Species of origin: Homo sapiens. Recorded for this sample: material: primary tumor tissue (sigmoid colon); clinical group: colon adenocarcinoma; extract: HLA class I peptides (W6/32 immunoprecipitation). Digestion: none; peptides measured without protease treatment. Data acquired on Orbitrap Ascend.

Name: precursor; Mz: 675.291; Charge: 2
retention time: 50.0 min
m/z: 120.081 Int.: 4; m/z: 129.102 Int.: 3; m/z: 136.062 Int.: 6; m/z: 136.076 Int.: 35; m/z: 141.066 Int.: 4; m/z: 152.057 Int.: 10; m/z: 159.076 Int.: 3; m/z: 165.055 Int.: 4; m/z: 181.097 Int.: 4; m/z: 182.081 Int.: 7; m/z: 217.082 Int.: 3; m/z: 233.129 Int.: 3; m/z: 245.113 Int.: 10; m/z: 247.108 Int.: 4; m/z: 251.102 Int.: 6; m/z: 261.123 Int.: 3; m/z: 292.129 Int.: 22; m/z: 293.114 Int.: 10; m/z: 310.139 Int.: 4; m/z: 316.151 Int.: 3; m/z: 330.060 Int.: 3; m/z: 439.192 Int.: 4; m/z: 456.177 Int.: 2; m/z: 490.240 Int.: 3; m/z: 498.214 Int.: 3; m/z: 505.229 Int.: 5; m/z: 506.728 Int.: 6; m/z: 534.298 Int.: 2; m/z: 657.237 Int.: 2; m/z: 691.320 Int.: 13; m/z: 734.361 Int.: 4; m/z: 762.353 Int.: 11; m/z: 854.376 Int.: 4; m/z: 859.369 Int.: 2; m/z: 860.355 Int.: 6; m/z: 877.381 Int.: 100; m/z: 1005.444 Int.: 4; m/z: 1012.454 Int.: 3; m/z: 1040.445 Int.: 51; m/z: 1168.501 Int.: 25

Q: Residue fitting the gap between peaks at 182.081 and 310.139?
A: Peak-to-peak difference 128.058; matches glutamine (Q), residue mass 128.059.

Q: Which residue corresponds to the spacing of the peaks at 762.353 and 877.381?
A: The difference is 115.028, which corresponds to aspartate (D), residue mass 115.027.

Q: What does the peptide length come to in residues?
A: It contains 11 residues.

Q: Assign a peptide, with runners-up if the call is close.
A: GEFRSNADYQY
Match confidence: confident

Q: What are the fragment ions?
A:
* 120.081 = F immonium
* 136.076 = Y immonium
* 159.076 = a2
* 182.081 = y1
* 292.129 = y2-H2O
* 293.114 = y2-NH3
* 310.139 = y2
* 439.192 = b8^2
* 456.177 = y3-NH3
* 490.240 = b4
* 691.320 = b6
* 734.361 = a7
* 762.353 = b7
* 859.369 = b8-H2O
* 877.381 = b8
* 1012.454 = a9
* 1040.445 = b9
* 1168.501 = b10

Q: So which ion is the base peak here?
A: The peak at m/z 877.381 comes from b8, that is, the first 8 residues (GEFRSNAD), charge 1+.